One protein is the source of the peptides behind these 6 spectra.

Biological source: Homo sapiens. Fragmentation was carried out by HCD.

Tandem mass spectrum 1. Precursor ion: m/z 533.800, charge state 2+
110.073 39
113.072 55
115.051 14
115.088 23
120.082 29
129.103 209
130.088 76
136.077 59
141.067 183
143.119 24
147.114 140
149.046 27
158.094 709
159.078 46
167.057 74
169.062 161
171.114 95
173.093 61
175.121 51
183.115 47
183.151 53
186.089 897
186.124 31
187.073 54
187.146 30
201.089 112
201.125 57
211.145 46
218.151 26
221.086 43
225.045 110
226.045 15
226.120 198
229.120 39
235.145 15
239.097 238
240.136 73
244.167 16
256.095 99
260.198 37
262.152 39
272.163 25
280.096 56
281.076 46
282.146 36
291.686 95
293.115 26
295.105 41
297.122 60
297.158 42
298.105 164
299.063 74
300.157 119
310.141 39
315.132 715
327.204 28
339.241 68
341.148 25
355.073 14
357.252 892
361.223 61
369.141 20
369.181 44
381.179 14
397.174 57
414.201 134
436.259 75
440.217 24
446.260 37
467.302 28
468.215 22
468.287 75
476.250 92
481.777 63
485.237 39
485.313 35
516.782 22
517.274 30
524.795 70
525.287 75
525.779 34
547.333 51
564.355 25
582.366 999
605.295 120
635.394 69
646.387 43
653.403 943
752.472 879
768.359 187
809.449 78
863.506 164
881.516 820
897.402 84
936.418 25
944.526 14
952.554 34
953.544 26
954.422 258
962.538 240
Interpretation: NAEVAPQPLK, confident, 99%
Peaks accounted for:
mz,ion
147.114,y1
260.198,y2
357.252,y3
485.313,y4
582.366,y5
291.686,y5^2
653.403,y6
327.204,y6^2
752.472,y7
881.516,y8
952.554,y9
186.089,b2
315.132,b3
414.201,b4
485.237,b5
129.103,y1-18
130.088,y1-17
339.241,y3-18
467.302,y4-18
468.287,y4-17
863.506,y8-18
169.062,b2-17
297.122,b3-18
298.105,b3-17
397.174,b4-17
468.215,b5-17
158.094,a2
524.795,precursor-18^2
525.287,precursor-17^2
143.119,internal VA-28
171.114,internal VA
173.093,internal AE-28
183.151,internal PL-28
201.089,internal AE
201.125,internal EV-28
211.145,internal PL
226.120,internal PQ
229.120,internal EV
282.146,internal AEV-18
297.158,internal APQ
300.157,internal AEV
436.259,internal PQPL

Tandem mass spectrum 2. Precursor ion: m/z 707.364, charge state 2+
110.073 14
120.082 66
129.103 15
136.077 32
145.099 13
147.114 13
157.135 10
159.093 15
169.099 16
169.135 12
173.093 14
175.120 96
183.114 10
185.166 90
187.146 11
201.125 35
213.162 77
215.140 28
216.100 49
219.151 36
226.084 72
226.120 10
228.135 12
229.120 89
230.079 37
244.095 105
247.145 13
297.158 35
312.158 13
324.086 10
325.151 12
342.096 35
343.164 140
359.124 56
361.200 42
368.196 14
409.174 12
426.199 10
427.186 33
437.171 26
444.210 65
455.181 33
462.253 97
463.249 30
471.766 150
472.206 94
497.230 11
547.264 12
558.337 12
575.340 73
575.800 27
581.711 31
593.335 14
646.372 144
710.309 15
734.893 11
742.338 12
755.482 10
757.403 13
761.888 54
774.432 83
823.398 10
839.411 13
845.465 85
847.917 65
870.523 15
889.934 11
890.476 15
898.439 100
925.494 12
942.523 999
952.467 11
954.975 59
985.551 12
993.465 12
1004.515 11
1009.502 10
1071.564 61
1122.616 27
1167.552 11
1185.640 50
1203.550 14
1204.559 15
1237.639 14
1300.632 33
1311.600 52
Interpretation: LDNEPAQALTWR, confident, 99%
Peaks accounted for:
mz,ion
175.120,y1
361.200,y2
462.253,y3
575.340,y4
646.372,y5
774.432,y6
845.465,y7
942.523,y8
471.766,y8^2
1071.564,y9
1300.632,y11
229.120,b2
343.164,b3
472.206,b4
757.403,y6-17
925.494,y8-17
463.249,y8-17^2
325.151,b3-18
455.181,b4-17
201.125,a2
444.210,a4
169.099,internal PA
187.146,internal LT-28
215.140,internal LT
216.100,internal NE-28
226.084,internal NE-18
230.079,internal DN
244.095,internal NE
297.158,internal PAQ
359.124,internal DNE
368.196,internal PAQA
426.199,internal EPAQ
159.093,immonium W

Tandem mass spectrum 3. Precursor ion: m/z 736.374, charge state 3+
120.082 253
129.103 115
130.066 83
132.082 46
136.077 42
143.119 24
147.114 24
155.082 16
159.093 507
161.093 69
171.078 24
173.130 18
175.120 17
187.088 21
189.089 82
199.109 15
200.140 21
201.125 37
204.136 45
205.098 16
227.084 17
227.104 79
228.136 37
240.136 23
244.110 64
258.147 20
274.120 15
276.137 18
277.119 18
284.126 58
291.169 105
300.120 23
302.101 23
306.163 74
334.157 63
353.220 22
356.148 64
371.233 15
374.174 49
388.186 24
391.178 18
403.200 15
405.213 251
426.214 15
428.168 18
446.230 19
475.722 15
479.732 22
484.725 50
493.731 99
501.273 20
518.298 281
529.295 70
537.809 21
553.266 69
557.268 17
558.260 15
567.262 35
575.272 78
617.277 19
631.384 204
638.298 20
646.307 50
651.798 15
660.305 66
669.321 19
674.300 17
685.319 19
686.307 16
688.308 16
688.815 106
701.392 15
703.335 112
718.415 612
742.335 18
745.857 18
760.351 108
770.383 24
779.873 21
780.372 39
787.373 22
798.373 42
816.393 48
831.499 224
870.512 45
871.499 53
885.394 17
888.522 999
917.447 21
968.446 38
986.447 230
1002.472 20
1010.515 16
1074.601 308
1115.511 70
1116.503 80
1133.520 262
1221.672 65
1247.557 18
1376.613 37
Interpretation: TSEKEQGPEFWGLSLINSGK, confident, 99%
Peaks accounted for:
mz,ion
147.114,y1
204.136,y2
291.169,y3
405.213,y4
518.298,y5
631.384,y6
718.415,y7
831.499,y8
888.522,y9
1074.601,y10
537.809,y10^2
1221.672,y11
189.089,b2
446.230,b4
575.272,b5
703.335,b6
760.351,b7
986.447,b9
493.731,b9^2
1133.520,b10
567.262,b10^2
660.305,b11^2
1376.613,b12
688.815,b12^2
129.103,y1-18
388.186,y4-17
501.273,y5-17
701.392,y7-17
870.512,y9-18
871.499,y9-17
529.295,y10-17^2
171.078,b2-18
300.120,b3-18
685.319,b6-18
686.307,b6-17
742.335,b7-18
968.446,b9-18
484.725,b9-18^2
1115.511,b10-18
1116.503,b10-17
558.260,b10-18^2
779.873,b14-18^2
161.093,a2
155.082,internal GP
173.130,internal LS-28
199.109,internal PE-28
200.140,internal IN-28
201.125,internal LS
227.104,internal PE
228.136,internal IN
240.136,internal EK-18
244.110,internal WG
258.147,internal EK
277.119,internal EF
284.126,internal GPE
306.163,internal FW-28
334.157,internal FW
371.233,internal GLSL
374.174,internal PEF
391.178,internal FWG
617.277,internal PEFWG
120.082,immonium F
159.093,immonium W
780.372,b14-18^2 M+1

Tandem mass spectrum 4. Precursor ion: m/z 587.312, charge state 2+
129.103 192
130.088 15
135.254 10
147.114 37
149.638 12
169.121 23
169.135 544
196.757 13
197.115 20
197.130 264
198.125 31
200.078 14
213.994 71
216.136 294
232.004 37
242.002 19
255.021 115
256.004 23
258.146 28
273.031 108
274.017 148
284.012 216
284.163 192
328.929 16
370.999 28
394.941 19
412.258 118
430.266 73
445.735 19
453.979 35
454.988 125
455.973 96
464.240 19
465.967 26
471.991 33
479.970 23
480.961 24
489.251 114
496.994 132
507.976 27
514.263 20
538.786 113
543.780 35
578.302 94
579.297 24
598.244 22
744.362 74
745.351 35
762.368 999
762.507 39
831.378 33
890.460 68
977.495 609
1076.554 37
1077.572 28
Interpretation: PVSKPSNTSEK, confident, 99%
Peaks accounted for:
mz,ion
147.114,y1
464.240,y4
762.368,y7
890.460,y8
445.735,y8^2
977.495,y9
489.251,y9^2
1076.554,y10
538.786,y10^2
197.130,b2
284.163,b3
412.258,b4
514.263,b10^2
129.103,y1-18
130.088,y1-17
258.146,y2-18
744.362,y7-18
169.135,a2
578.302,precursor-18^2
198.125,internal SK-18
216.136,internal SK

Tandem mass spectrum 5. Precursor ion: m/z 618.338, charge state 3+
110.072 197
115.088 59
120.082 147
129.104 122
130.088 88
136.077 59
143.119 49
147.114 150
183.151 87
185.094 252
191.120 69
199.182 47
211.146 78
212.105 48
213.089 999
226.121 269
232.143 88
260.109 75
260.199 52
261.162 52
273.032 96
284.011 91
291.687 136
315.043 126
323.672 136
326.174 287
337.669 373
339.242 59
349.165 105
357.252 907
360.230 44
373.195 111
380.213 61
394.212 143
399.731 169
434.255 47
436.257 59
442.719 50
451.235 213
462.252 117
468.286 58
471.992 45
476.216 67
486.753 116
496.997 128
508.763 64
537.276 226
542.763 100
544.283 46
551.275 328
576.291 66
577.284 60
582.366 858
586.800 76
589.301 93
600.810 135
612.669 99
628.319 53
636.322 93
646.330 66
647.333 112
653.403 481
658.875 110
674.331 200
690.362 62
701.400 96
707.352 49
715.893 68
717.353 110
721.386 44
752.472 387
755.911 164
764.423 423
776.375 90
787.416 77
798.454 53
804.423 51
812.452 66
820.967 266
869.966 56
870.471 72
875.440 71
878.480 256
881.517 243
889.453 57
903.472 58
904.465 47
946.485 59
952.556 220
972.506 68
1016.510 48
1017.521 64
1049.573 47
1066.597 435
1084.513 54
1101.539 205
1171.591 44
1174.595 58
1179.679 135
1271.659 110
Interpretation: PDLPNHLNAEVAPQPLK, confident, 99%
Peaks accounted for:
mz,ion
147.114,y1
260.199,y2
357.252,y3
582.366,y5
291.687,y5^2
653.403,y6
752.472,y7
881.517,y8
952.556,y9
1066.597,y10
1179.679,y11
658.875,y12^2
715.893,y13^2
764.423,y14^2
820.967,y15^2
878.480,y16^2
213.089,b2
326.174,b3
537.276,b5
674.331,b6
337.669,b6^2
787.416,b7
394.212,b7^2
451.235,b8^2
972.506,b9
486.753,b9^2
1101.539,b10
551.275,b10^2
600.810,b11^2
1271.659,b12
636.322,b12^2
129.104,y1-18
130.088,y1-17
339.242,y3-18
468.286,y4-17
1049.573,y10-17
755.911,y14-17^2
812.452,y15-17^2
869.966,y16-17^2
442.719,b8-17^2
1084.513,b10-17
542.763,b10-17^2
185.094,a2
612.669,precursor-17^3
183.151,internal LP-28
211.146,internal LP
212.105,internal PN
226.121,internal PQ
349.165,internal PNH
436.257,internal PQPL
462.252,internal LPNH
576.291,internal PNHLN
647.333,internal PNHLNA
110.072,immonium H
870.471,y16-17^2 M+1

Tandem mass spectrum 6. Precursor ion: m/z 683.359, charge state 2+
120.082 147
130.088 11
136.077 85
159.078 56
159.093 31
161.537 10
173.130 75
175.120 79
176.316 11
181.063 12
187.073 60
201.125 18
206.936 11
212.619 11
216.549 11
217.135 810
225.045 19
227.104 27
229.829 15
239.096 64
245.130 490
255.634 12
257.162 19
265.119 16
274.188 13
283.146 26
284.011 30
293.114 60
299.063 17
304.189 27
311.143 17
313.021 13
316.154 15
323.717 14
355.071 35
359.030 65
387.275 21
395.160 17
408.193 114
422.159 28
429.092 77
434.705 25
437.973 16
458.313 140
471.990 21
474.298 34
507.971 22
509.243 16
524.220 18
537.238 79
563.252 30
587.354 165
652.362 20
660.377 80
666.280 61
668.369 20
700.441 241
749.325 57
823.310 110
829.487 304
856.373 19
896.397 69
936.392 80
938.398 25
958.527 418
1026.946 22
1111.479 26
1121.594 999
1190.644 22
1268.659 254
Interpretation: PFYEELEALVR, confident, 99%
Peaks accounted for:
mz,ion
175.120,y1
274.188,y2
387.275,y3
458.313,y4
587.354,y5
700.441,y6
829.487,y7
958.527,y8
1121.594,y9
1268.659,y10
245.130,b2
408.193,b3
537.238,b4
666.280,b5
257.162,y2-17
217.135,a2
509.243,a4
265.119,internal YE-28
283.146,internal FY-28
293.114,internal YE
311.143,internal FY
422.159,internal YEE
120.082,immonium F
136.077,immonium Y

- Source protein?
  Zinc finger and SCAN domain-containing protein 20 (ZSCAN20, P17040).

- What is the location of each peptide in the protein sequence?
  PDLPNHLNAEVAPQPLK (183-199), NAEVAPQPLK (190-199), PVSKPSNTSEK (258-268), TSEKEQGPEFWGLSLINSGK (265-284), LDNEPAQALTWR (292-303), PFYEELEALVR (400-410).

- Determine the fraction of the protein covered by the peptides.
  67 of 1043 amino acid residues (6%).